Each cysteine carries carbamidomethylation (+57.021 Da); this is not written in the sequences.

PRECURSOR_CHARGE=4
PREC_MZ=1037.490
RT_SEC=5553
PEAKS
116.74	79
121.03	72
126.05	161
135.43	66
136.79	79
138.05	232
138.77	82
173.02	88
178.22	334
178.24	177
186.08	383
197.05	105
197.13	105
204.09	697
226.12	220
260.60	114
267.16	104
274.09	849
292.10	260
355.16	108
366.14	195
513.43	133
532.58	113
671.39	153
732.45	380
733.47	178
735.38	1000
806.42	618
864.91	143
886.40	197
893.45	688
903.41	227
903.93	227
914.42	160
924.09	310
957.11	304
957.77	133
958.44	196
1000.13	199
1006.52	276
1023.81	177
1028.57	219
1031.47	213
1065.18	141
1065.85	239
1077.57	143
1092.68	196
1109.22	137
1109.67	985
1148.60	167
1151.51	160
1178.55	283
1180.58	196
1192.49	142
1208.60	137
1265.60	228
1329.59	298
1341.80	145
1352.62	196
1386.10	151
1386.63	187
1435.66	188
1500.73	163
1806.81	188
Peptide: LM(+15.99)VESHHSLRDDYEVSCPELDQ(+0.98)LVEAALSAPGVYGSR (prob. 0.35); other (prob. 0.65)
Annotated peaks:
ion	m/z
int APG	226.12
y7	735.38
y8	806.42
y9	893.45
b15^2+	914.42
y10	1006.52
y11	1077.57
y12	1148.60
y24-H2O^2+	1265.60
b22^2+	1329.59
b23^2+	1386.10
b24^2+	1435.66

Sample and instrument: Digestion of the proteins employed trypsin. Instrument: Orbitrap Fusion Lumos (fragmentation by HCD).